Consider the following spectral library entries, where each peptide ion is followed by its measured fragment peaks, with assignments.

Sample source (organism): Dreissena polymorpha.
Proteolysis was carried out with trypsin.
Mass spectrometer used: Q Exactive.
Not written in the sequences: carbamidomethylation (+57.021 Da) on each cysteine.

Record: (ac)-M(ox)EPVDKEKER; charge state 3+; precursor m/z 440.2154
98.0605	28	?
101.1077	4	K immonium
102.0551	6	E immonium
110.0717	15	?
120.0805	4	?
129.1023	100	?
130.0866	17	?
136.0759	29	?
147.1131	17	?
169.1337	14	PV-CO internal
175.1192	25	y1
181.0975	6	?
190.0534	45	b1
196.8082	4	?
197.1288	5	PV internal
209.0928	7	?
226.1187	6	?
240.1334	4	?
255.0979	5	b2-CH4SO
267.7338	5	?
345.2001	13	y5^2+
402.7162	5	y6^2+
418.8824	14	parent-CH4SO^3+
432.2546	20	y3
452.2466	7	y7^2+
460.2837	5	?
500.7764	35	y8^2+
501.2714	12	?
556.2905	28	y9-H2O^2+
561.3013	24	y4
578.2928	6	?
589.3167	15	?
689.3973	8	y5
804.4192	22	y6
Reliability: 0.99